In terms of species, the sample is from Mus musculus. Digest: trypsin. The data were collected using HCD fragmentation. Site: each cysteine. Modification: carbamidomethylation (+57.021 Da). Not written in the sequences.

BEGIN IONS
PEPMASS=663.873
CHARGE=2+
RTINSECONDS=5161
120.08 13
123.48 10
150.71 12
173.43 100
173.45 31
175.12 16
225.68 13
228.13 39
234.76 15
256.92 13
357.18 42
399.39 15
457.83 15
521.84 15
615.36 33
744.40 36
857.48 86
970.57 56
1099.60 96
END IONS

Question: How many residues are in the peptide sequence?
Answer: 11 amino acid residues.

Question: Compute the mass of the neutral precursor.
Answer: From (m/z − 1.00728) × 2 we get 1325.731 Da.

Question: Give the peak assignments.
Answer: 175.12 [y_1+ +R], 615.36 [y_5+], 744.40 [y_6+ +E], 857.48 [y_7+ +L], 970.57 [y_8+ +I], 1099.60 [y_9+ +E], 228.13 [b_2+ +VQ], 357.18 [b_3+ +E]

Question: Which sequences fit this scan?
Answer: VQEILENVQVR
Confidence: very high
Alternative assignments: nothing close

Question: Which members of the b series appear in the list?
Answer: b2 and b3.